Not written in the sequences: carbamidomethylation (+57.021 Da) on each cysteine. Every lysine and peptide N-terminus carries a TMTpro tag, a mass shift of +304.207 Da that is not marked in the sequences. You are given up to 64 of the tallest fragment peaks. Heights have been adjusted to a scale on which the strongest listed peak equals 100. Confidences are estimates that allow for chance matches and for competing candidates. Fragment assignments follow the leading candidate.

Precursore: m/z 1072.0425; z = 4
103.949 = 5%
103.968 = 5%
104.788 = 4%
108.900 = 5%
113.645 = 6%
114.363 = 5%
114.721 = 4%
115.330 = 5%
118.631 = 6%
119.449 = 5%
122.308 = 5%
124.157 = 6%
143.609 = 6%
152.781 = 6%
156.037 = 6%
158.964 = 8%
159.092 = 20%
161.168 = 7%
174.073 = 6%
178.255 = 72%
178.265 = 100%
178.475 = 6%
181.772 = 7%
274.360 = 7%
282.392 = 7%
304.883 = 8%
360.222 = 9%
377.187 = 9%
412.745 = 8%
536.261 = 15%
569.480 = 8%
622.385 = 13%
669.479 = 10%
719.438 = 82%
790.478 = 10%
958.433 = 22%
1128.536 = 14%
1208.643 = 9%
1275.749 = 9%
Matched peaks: 622.385 = y4, 719.438 = y5, 360.222 = y5²⁺, 790.478 = y6, 958.433 = b5, 1128.536 = b7, 159.092 = imm W
What it could be:
1. DTYCNLGWTLLATDADGDGRHDLVISSPFAPGGGK: 0.60
2. another sequence or form: 0.40
Observed mass: 4284.141 Da

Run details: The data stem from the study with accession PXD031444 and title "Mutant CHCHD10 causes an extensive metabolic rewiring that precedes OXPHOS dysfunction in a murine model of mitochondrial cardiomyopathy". The sample analysed here came from Mus musculus. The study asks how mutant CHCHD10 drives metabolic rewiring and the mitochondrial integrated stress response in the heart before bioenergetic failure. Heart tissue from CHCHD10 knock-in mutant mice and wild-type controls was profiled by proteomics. Sample details: material: heart. The proteins were cleaved with trypsin. Instrument used: Orbitrap Fusion Lumos. Fragmentation used: HCD.